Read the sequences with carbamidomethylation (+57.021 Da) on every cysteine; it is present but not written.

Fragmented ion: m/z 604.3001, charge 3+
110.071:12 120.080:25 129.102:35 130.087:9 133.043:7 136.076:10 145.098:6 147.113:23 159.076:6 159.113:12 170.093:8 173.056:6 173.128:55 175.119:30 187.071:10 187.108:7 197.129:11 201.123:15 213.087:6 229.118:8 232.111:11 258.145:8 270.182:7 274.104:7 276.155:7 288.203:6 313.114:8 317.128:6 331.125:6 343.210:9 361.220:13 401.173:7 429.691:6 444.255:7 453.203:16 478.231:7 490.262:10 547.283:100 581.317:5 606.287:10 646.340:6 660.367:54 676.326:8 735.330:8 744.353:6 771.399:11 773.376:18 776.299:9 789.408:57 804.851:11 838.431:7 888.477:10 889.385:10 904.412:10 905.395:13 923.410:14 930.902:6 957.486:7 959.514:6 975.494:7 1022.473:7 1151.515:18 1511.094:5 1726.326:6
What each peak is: 120.080 [imm F]; 159.076 [int GE-CO]; 159.113 [int SV-CO]; 175.119 [y1]; 187.071 [int GE]; 187.108 [int SV]; 201.123 [int VE-CO]; 229.118 [int VE]; 274.104 [int GES]; 313.114 [int SN(+0.98)Q-H2O]; 331.125 [int SN(+0.98)Q]; 343.210 [y3-H2O]; 361.220 [y3]; 453.203 [b8-H2O++]; 478.231 [b4]; 490.262 [y4]; 547.283 [y5]; 606.287 [b5]; 660.367 [y6]; 735.330 [b6]; 771.399 [y7-H2O]; 789.408 [y7]; 888.477 [y8]; 905.395 [b8-H2O]; 923.410 [b8]; 1022.473 [b9]; 1151.515 [b10]
Plausible peptides:
* KFSN(+0.98)QETSVEIGESVR | 0.95
* KFSNQ(+0.98)ETSVEIGESVR | 0.05
Modifications: deamidation on N4; Chemical formula: C76H123N21O30; Theoretical neutral mass: 1809.8745 Da; Precursor error: +2.2 ppm; Explained intensity: 56%; Organism: Homo sapiens

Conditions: Species sampled: Homo sapiens. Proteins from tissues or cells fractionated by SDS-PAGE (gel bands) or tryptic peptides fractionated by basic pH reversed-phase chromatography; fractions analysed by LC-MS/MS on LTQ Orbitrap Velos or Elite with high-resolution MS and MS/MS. Sample conditions: clinical group: histologically normal; time: adult; material: testis; extract: basic reversed-phase peptide fractionation; method: basic reversed-phase fractionation, LTQ Orbitrap Elite; fraction: 20. The peptides result from digestion with trypsin. Acquired with HCD fragmentation.